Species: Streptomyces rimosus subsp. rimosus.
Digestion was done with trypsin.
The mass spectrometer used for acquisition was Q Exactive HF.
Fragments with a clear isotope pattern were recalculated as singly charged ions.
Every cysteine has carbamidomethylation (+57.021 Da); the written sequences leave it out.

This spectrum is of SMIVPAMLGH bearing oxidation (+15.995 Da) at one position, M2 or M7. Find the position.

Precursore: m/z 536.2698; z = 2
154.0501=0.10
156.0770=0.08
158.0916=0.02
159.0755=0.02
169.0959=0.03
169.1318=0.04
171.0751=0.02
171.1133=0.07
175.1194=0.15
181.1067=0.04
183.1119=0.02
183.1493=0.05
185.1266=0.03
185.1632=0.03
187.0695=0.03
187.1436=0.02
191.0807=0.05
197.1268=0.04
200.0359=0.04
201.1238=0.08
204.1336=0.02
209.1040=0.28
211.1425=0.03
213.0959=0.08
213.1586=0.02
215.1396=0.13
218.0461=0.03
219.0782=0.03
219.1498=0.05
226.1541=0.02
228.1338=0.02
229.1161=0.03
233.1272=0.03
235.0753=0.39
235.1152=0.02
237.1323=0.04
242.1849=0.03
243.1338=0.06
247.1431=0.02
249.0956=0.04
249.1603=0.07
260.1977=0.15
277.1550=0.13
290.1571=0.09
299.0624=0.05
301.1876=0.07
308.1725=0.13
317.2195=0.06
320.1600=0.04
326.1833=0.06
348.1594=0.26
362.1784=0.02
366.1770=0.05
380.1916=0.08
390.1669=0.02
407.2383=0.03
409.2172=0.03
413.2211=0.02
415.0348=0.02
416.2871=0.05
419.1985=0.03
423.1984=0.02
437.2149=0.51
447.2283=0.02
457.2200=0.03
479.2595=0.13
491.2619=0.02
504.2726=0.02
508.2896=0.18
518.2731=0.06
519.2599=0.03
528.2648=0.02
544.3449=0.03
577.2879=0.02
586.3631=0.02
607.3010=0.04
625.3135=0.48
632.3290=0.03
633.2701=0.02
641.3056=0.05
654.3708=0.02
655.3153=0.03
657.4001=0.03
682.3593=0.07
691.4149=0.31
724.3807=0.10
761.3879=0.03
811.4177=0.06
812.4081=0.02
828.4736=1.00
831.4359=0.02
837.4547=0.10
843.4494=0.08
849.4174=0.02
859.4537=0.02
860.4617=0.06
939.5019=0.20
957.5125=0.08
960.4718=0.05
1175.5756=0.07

The answer is M2, corresponding to SM(ox)IVPAMLGH. b2+ at 235.0753, b3+ at 348.1594 and y6+ at 625.3135 can be matched with the modification on M2, but not with it on M7.

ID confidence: 99%
Assignments: 156.0770 = y1+ | 171.0751 = b2-CH4SO+ | 213.0959 = y2+ | 235.0753 = b2+ | 308.1725 = y3-H2O+ | 320.1600 = a3+ | 326.1833 = y3+ | 348.1594 = b3+ | 413.2211 = int(PAML) | 447.2283 = b4+ | 457.2200 = y4+ | 504.2726 = precursor-CH4SO++ | 528.2648 = y5+ | 625.3135 = y6+ | 682.3593 = b7-CH4SO+ | 724.3807 = y7+ | 859.4537 = b8+